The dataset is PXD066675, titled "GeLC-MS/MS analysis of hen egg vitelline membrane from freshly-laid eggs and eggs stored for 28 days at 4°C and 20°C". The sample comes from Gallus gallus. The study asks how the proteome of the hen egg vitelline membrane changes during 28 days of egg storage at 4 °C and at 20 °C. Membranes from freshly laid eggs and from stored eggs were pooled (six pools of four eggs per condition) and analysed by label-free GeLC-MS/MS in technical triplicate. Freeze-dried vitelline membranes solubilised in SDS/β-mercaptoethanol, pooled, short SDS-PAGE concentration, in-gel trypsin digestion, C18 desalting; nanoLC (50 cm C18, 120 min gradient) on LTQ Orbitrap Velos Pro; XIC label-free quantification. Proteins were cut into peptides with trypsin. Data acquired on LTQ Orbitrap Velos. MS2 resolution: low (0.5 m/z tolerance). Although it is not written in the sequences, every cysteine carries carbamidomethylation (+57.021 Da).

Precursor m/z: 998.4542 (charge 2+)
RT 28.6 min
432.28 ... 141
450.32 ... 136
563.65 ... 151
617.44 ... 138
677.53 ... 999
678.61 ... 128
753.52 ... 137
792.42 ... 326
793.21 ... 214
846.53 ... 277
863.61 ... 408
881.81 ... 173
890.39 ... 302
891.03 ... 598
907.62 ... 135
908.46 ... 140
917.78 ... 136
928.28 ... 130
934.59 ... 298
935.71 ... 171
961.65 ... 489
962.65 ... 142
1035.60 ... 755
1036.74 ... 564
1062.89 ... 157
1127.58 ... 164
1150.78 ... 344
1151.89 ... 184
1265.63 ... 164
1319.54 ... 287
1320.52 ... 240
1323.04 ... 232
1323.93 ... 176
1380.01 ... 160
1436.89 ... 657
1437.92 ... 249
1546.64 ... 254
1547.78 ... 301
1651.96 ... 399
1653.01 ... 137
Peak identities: [(432.28, "b4"), (450.32, "y3"), (563.65, "y4"), (617.44, "b6"), (677.53, "y5"), (678.61, "y5 iso1"), (792.42, "y6"), (846.53, "b9"), (863.61, "y7"), (881.81, "y17-18^2"), (890.39, "y17^2"), (934.59, "y8"), (935.71, "y8 iso1"), (961.65, "b10"), (962.65, "b10 iso1"), (1035.60, "y9"), (1036.74, "y9 iso1"), (1150.78, "y10"), (1151.89, "y10 iso1"), (1265.63, "y11"), (1319.54, "b14"), (1320.52, "b14 iso1"), (1380.01, "y13"), (1436.89, "y14"), (1437.92, "y14 iso1"), (1546.64, "b16"), (1651.96, "y16"), (1653.01, "y16 iso1")]
Candidate: SEKSQGGGDDTAAN[+0.9840]NIQFR
Chance of being right: 95%
Modified residues: deamidation on N14; Formula: C80H126N26O34; Calculated mass: 1994.8930 Da; Bonds covered: 14 of 18; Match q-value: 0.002; From protein: Vitelline membrane outer layer protein 1 (VMO1, P41366); Location: 111-129; Organism: Gallus gallus; Residues the ladder does not order: S1-E2, Q17-R19